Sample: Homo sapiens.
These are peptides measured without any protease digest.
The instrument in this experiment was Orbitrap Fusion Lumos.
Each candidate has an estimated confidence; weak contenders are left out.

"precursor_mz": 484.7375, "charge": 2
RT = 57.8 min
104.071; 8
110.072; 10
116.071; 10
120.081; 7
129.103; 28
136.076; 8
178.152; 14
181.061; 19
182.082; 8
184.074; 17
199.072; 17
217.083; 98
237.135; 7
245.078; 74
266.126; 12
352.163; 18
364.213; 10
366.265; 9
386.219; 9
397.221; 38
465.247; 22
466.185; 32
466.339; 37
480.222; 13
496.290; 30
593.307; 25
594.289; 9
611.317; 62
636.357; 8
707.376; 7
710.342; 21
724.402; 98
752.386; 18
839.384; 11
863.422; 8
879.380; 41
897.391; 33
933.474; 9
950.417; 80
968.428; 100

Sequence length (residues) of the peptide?
8 amino acid residues.

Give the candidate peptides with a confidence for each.
DELDVHQL
Chance of being right: 99%
Also possible: n/a

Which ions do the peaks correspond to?
y3 (397.22); y4 (496.29); y5 (611.32); y6 (724.40); b2 (245.08); y5-H2O (593.31); y5-NH3 (594.29); y6-NH3 (707.38); a2 (217.08); internal VH (237.14); internal HQ (266.13); internal DVH (352.16); internal LDVH (465.25); internal DVHQ (480.22); imm H (110.07)